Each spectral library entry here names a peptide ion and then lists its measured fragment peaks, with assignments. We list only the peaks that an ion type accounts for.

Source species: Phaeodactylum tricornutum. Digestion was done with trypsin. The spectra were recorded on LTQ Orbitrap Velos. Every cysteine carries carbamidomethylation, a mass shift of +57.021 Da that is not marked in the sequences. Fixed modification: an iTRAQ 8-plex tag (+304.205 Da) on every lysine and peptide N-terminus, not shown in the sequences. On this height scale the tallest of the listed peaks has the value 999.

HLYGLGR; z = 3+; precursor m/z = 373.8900
    110.071 -> 483 = H immonium
    136.076 -> 201 = Y immonium
    175.119 -> 115 = y1
    221.638 -> 881 = b1(2+)
    232.140 -> 29 = y2
    278.180 -> 299 = b2(2+)
    283.156 -> 31 = y5(2+)
    305.210 -> 93 = cleaved tag
    339.700 -> 53 = y6(2+)
    345.224 -> 45 = y3
    359.713 -> 61 = b3(2+)
    367.887 -> 51 = parent-H2O(3+)
    388.222 -> 39 = b4(2+)
    402.247 -> 554 = y4
    414.274 -> 109 = a1
    442.269 -> 639 = b1
    555.353 -> 58 = b2
    565.309 -> 999 = y5
    678.393 -> 425 = y6
Estimated confidence: 0.99

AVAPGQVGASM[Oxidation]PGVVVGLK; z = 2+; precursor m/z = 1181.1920
    155.082 -> 71 = int(PG)
    157.096 -> 30 = int(VG)
    254.149 -> 76 = int(PGV)
    283.140 -> 150 = int(PGQ)
    305.209 -> 149 = cleaved tag
    348.251 -> 75 = a1
    353.217 -> 102 = int(PGVV)
    376.246 -> 999 = b1
    382.207 -> 65 = int(PGQV)
    439.228 -> 32 = int(PGQVG)
    447.320 -> 190 = a2
    451.313 -> 264 = y1
    475.315 -> 697 = b2
    510.267 -> 62 = int(PGQVGA)
    518.356 -> 62 = a3
    546.351 -> 639 = b3
    564.398 -> 68 = y2
    621.421 -> 213 = y3
    700.419 -> 26 = b5
    720.488 -> 135 = y4
    800.490 -> 43 = a6
    819.554 -> 77 = y5
    828.488 -> 161 = b6
    927.556 -> 66 = b7
    984.570 -> 29 = b8
    1072.702 -> 147 = y8
    1142.640 -> 38 = b10
    1370.820 -> 44 = y12-CH4SO
Estimated confidence: 0.99

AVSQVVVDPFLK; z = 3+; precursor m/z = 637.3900
    305.209 -> 123 = cleaved tag
    314.170 -> 105 = int(VVD)
    404.764 -> 861 = y4(2+)
    451.315 -> 836 = y1
    462.278 -> 234 = y5(2+)
    475.317 -> 134 = b2
    562.345 -> 101 = b3
    564.400 -> 353 = y2
    690.407 -> 446 = b4
    711.472 -> 143 = y3
    789.476 -> 883 = b5
    808.521 -> 999 = y4
    888.541 -> 414 = b6
    923.548 -> 489 = y5
    987.610 -> 224 = b7
    1022.615 -> 449 = y6
    1102.637 -> 526 = b8
Estimated confidence: 0.99